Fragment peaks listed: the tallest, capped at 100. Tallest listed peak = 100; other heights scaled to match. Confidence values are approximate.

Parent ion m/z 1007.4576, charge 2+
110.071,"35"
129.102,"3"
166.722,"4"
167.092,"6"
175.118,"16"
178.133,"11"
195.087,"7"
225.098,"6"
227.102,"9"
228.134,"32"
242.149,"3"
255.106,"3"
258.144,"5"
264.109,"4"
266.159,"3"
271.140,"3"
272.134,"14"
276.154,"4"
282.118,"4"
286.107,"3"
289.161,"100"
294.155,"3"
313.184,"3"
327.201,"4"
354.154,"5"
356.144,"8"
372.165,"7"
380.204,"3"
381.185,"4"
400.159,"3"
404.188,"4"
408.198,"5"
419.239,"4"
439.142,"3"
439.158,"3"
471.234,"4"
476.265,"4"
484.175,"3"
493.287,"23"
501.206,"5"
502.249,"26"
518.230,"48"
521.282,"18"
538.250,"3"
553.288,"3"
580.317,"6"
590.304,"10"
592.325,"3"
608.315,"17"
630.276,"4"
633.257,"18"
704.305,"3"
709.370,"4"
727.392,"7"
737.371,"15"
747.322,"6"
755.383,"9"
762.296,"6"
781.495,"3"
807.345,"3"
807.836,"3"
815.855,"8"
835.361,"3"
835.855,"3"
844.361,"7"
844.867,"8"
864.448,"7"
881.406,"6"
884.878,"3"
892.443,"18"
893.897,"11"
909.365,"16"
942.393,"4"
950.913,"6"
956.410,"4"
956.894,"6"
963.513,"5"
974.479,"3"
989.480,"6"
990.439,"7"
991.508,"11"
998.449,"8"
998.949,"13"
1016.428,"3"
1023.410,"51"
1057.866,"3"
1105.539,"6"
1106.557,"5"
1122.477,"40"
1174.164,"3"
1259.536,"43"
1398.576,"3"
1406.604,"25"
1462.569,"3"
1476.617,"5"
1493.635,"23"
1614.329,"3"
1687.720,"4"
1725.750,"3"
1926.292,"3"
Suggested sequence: INVGHSFHVNFEDNDNR, 0.99
Modified residues: none
Precursor error: -4.1 ppm
Explained intensity: 79%
Cleavages seen: 16 of 16
From protein: Carbonic anhydrase 1 (CA1, P00915)
Species: Homo sapiens
Order not shown by the fragments: none
Peaks accounted for: 110.071 (immonium H) | 167.092 (internal GH-CO) | 175.118 (y1) | 195.087 (internal GH) | 225.098 (internal HS) | 228.134 (b2) | 264.109 (internal GHS-H2O) | 271.140 (internal NVG) | 272.134 (y2-NH3) | 282.118 (internal GHS) | 289.161 (y2) | 294.155 (internal VGH) | 327.201 (b3) | 354.154 (internal HSF-H2O) | 372.165 (internal HSF) | 381.185 (internal VGHS) | 404.188 (y3) | 408.198 (internal NVGH) | 471.234 (internal SFHV) | 493.287 (a5) | 501.206 (y4-NH3) | 518.230 (y4) | 521.282 (b5) | 580.317 (a6) | 590.304 (b6-H2O) | 608.315 (b6) | 630.276 (y10 2+) | 633.257 (y5) | 737.371 (b7-H2O) | 747.322 (y12 2+) | 755.383 (b7) | 762.296 (y6) | 807.345 (y13-NH3 2+) | 815.855 (y13 2+) | 835.361 (y14-H2O 2+) | 835.855 (y14-NH3 2+) | 844.361 (y14 2+) | 844.867 (y14 2+ 13C) | 864.448 (a8) | 892.443 (b8) | 893.897 (y15 2+) | 909.365 (y7) | 950.913 (y16 2+) | 963.513 (a9) | 974.479 (b9-NH3) | 991.508 (b9) | 998.449 (precursor-H2O 2+) | 998.949 (precursor-NH3 2+) | 1023.410 (y8) | 1122.477 (y9) | 1259.536 (y10) | 1406.604 (y11) | 1476.617 (y12-NH3) | 1493.635 (y12) | 1687.720 (y14) | 1725.750 (b15)

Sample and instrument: Sample from Homo sapiens. Sample details: clinical group: histologically normal; time: adult; material: liver; extract: basic reversed-phase peptide fractionation; method: basic reversed-phase fractionation, LTQ Orbitrap Velos; fraction: 13. Fragmentation method: HCD.